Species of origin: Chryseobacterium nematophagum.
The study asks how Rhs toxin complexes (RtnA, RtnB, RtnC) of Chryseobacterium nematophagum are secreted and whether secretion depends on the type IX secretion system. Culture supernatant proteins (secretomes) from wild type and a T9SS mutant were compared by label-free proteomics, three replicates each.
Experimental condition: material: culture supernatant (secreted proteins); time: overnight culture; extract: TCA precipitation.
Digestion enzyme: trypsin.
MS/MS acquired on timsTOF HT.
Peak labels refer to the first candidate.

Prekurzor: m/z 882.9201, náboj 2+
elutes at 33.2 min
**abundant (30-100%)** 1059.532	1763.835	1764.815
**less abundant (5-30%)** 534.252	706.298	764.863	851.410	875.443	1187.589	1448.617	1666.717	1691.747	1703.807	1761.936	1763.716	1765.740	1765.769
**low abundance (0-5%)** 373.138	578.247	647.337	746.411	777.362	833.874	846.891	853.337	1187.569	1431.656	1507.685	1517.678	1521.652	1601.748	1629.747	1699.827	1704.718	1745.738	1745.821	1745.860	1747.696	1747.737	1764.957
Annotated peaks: 534.252 [y4] | 647.337 [y5] | 746.411 [y6] | 875.443 [y7] | 1059.532 [y9] | 1187.589 [y10] | 1431.656 [y12] | 578.247 [b5] | 706.298 [b6] | 373.138 [internal DEQ]
First choice: AYVDEQPSEVITEQ(deam)R
Reliability: fairly high, 95%
Close rivals: none
Modifications: deamidation on Q14
Bonds covered: 7 of 14
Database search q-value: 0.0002